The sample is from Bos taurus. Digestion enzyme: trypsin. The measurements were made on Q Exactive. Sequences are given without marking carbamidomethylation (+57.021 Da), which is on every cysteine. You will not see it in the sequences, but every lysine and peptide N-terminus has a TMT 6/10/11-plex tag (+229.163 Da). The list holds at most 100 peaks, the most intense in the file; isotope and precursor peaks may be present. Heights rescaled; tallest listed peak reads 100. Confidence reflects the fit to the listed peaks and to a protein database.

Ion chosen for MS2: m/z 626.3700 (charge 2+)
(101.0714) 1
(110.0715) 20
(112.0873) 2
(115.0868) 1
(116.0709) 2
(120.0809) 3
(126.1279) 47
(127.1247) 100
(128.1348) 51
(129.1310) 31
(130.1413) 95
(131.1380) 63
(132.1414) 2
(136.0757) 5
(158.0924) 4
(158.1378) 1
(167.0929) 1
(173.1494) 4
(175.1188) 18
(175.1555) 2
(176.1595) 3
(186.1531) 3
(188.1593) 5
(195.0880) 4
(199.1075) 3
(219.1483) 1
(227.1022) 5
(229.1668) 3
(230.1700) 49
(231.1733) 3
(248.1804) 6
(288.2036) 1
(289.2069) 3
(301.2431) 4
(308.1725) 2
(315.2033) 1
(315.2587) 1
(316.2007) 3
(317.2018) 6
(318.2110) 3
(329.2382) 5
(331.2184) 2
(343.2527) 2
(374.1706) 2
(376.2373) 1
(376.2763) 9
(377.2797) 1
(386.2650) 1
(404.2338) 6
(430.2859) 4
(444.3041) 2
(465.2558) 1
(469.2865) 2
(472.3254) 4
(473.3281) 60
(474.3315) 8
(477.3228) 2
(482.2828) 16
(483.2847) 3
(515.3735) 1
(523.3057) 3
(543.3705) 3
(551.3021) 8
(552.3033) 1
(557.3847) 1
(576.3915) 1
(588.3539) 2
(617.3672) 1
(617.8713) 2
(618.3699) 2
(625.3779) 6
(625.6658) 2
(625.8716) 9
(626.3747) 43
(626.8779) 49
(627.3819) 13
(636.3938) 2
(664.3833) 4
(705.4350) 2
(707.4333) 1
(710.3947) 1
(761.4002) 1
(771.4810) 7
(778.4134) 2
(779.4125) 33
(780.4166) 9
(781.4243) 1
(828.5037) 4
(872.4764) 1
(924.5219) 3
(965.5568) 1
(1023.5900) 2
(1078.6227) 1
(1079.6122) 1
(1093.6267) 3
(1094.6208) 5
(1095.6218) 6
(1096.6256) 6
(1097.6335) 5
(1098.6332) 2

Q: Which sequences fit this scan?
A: SSFIDPK
How sure: very strong
Competing matches: none

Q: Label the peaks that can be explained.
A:
mz,ion
120.0809,immonium F
126.1279,reporter ion
127.1247,reporter ion
128.1348,reporter ion
129.1310,reporter ion
130.1413,reporter ion
131.1380,reporter ion
132.1414,reporter ion isotope
230.1700,whole tag
231.1733,whole tag isotope
289.2069,a1
317.2018,b1
376.2373,a2
376.2763,y1
377.2797,y1 isotope
404.2338,b2
473.3281,y2
474.3315,y2 isotope
523.3057,a3
551.3021,b3
552.3033,b3 isotope
588.3539,y3
617.3672,precursor-H2O++
626.3747,precursor++
626.8779,precursor++ isotope
627.3819,precursor++ 2nd isotope
636.3938,a4
664.3833,b4
761.4002,b5-H2O
779.4125,b5
780.4166,b5 isotope
781.4243,b5 2nd isotope

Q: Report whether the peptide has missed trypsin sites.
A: None were missed.

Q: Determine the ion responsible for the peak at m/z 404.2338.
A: Peak m/z 404.2338 -> b2: the first 2 residues (SS), charge 1+.

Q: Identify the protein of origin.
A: Apolipoprotein A-II (APOA2, P81644), residues 88 to 94.